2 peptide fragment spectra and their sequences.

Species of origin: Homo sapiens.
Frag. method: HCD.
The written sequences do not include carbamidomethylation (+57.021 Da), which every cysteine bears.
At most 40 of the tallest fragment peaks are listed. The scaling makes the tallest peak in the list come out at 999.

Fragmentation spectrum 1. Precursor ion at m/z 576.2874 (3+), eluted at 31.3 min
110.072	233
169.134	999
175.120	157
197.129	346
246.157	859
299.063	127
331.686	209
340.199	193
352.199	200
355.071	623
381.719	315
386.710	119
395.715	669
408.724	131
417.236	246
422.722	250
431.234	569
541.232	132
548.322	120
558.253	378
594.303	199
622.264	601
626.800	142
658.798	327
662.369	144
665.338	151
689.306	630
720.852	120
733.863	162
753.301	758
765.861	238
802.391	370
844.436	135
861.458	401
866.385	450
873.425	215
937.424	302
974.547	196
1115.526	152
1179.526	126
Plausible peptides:
  PVTLHNQALMNM(ox)DAR - 0.99
Chemical formula: C71H119N23O23S2 | Theoretical neutral mass: 1725.8291 Da | Share of listed intensity explained: 79%
Ion assignments:
110.072	233	imm H
169.134	999	a2
175.120	157	y1
197.129	346	b2
246.157	859	y2
299.063	127	unassigned
331.686	209	b6(2+)
340.199	193	unassigned
352.199	200	internal TLH
355.071	623	unassigned
381.719	315	unassigned
386.710	119	b7-H2O(2+)
395.715	669	b7(2+)
408.724	131	unassigned
417.236	246	unassigned
422.722	250	b8-NH3(2+)
431.234	569	b8(2+)
541.232	132	unassigned
548.322	120	b5
558.253	378	unassigned
594.303	199	unassigned
622.264	601	y5
626.800	142	y11-CH4SO(2+)
658.798	327	y11(2+)
662.369	144	b6
665.338	151	unassigned
689.306	630	y6-CH4SO
720.852	120	unassigned
733.863	162	y13-CH4SO(2+)
753.301	758	y6
765.861	238	y13(2+)
802.391	370	y7-CH4SO
844.436	135	b8-NH3
861.458	401	b8
866.385	450	y7
873.425	215	y8-CH4SO
937.424	302	y8
974.547	196	b9
1115.526	152	y10-CH4SO
1179.526	126	y10

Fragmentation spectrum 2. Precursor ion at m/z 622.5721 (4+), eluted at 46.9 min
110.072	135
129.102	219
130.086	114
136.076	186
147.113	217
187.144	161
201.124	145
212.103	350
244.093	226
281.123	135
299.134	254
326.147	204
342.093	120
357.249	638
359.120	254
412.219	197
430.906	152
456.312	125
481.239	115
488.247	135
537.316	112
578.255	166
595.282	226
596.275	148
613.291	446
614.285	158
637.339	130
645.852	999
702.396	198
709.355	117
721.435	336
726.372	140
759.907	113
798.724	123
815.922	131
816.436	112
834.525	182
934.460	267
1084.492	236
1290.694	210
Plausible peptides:
  PNSLSNLDQDLPNNMIHQVPIK - 0.99
Chemical formula: C107H175N31O35S | Theoretical neutral mass: 2486.2588 Da | Share of listed intensity explained: 81% | Species: Homo sapiens
Ion assignments:
110.072	135	imm H
129.102	219	y1-H2O
130.086	114	y1-NH3
136.076	186	unassigned
147.113	217	y1
187.144	161	unassigned
201.124	145	internal SL
212.103	350	b2
244.093	226	internal DQ
281.123	135	b3-H2O
299.134	254	b3
326.147	204	internal PNN
342.093	120	unassigned
357.249	638	y3
359.120	254	internal DQD
412.219	197	b4
430.906	152	y11(3+)
456.312	125	y4
481.239	115	b5-H2O
488.247	135	unassigned
537.316	112	unassigned
578.255	166	unassigned
595.282	226	b6-H2O
596.275	148	b6-NH3
613.291	446	b6
614.285	158	unassigned
637.339	130	y11-NH3(2+)
645.852	999	y11(2+)
702.396	198	y12(2+)
709.355	117	b7-NH3
721.435	336	y6
726.372	140	b7
759.907	113	y13(2+)
798.724	123	unassigned
815.922	131	unassigned
816.436	112	unassigned
834.525	182	y7
934.460	267	unassigned
1084.492	236	b10
1290.694	210	y11